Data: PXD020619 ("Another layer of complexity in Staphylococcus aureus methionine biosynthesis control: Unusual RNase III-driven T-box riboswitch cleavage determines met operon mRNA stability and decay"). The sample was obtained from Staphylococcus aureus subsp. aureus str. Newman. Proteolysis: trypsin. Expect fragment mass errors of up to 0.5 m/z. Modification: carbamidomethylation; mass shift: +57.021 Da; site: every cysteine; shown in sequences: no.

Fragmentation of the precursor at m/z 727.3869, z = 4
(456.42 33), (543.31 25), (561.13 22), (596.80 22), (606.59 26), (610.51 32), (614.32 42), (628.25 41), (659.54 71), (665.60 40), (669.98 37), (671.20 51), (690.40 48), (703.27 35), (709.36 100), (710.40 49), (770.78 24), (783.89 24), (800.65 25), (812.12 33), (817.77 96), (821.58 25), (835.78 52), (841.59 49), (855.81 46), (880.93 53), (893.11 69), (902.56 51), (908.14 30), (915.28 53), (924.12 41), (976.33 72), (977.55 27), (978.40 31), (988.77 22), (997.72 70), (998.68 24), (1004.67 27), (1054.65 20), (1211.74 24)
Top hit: IVPK[Label:13C(6)15N(2)]DER[Label:13C(6)15N(4)]DALVTEFQSFLENTATVR[Label:13C(6)15N(4)]
Confidence: 50%
Alternative assignments: LVPK[Label:13C(6)15N(2)]DER[Label:13C(6)15N(4)]DALVTEFQSFLENTATVR[Label:13C(6)15N(4)] (confidence 50%)
I/L variants: identical fragment masses.
Fragment annotation, assuming the first: b17 2+ at 997.72 | b15 2+ at 880.93 | y6 at 671.20 | b22 3+ at 841.59 | b6 at 690.40 | b16 2+ at 924.12 | b17 3+ at 665.60 | y4 at 456.42 | y7 at 800.65 | b5-H2O at 543.31 | b17-H2O 2+ at 988.77 | b5 at 561.13